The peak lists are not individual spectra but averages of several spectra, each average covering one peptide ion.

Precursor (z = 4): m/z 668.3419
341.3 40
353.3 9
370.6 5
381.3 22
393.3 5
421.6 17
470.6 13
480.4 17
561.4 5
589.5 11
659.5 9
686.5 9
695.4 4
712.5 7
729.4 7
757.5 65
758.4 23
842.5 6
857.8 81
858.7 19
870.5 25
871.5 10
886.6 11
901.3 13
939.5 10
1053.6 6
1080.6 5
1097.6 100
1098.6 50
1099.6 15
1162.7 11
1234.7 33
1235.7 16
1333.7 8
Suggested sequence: ATDHAFNISPVALVHPNMPPTSTPR, high
PTMs: none
Elemental formula: C118H184N34O35S
Bond coverage: 8 of 24
Order not fixed by the main ion series: A1-N7, P10-L13, P16-N17, M18-P20, T21-R25
Marked peaks:
y_5	561.4
a_7	729.4
b_7	757.5
b_7 isotope	758.4
a_8	842.5
y_16 2+	857.8
b_8	870.5
b_8 isotope	871.5
y_8	886.6
y_17 2+	901.3
b_9-H2O	939.5
y_10-NH3	1080.6
y_10	1097.6
y_10 isotope	1098.6
y_11	1234.7
y_11 isotope	1235.7
y_12	1333.7

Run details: The sample under study is from Zea mays. Ion dissociation was performed by HCD. Low-resolution MS/MS; allow 0.5 m/z on fragment masses.